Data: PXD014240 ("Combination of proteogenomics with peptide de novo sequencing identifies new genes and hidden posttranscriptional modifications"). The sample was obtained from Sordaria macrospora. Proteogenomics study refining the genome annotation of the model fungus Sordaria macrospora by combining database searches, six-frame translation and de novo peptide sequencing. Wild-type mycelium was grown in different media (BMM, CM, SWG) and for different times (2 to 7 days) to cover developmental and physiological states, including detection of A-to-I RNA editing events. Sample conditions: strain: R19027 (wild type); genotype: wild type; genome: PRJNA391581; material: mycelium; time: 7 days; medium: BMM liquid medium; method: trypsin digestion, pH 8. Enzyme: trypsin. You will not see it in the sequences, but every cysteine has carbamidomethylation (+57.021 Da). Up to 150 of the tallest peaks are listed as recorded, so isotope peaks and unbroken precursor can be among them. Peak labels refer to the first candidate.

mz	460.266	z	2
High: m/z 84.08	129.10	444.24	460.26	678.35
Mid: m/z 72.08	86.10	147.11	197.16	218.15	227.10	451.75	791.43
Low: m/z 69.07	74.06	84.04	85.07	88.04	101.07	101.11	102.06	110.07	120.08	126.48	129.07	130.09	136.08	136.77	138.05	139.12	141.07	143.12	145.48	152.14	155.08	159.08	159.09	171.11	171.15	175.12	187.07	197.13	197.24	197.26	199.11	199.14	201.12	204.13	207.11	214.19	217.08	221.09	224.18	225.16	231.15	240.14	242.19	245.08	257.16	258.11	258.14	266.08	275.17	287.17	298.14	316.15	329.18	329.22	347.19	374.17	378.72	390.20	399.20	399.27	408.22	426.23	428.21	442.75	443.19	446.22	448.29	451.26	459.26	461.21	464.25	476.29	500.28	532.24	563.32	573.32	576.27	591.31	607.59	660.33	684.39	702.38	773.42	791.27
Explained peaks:
y1+ +K	147.11
y2+ +A	218.15
y3+ +E	347.19
y4+ +P	444.24
y5+ +F	591.31
y6+ +S	678.35
y7+ +L	791.43
b2+ +KL	242.19
b3+ +S	329.22
b4+ +F	476.29
b5++ +P	287.17
b6+ +E	702.38
b7+ +A	773.42
y1-H2O+	129.10
y1-NH3+	130.09
y2-NH3+	201.12
y3-H2O+	329.18
y4-H2O+	426.23
y6-H2O+	660.33
b2-H2O+	224.18
b2-NH3+	225.16
a1+	101.11
a2+	214.19
a4+	448.29
parent-H2O++	451.26
parent-NH3++	451.75
parent++	460.26
internal-PE-CO	199.11
internal-PE	227.10
internal-PEA	298.14
internal-FPE	374.17
internal-SFPE	461.21
E-H2O immonium	84.04
K-NH3 immonium	84.08
L/I immonium	86.10
E immonium	102.06
F immonium	120.08
Ranked matches: {"KLSFPEAK": 0.99}
Modified residues: none; Elemental formula: C43H70N10O12; Bonds covered: 7 of 7; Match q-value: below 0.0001; Source protein: Lactoylglutathione lyase (SMACR_03451, A0A8S8ZWS3); Taxon: Sordaria macrospora; Precursor neutral mass: 918.517 Da; Order not shown by the fragments: none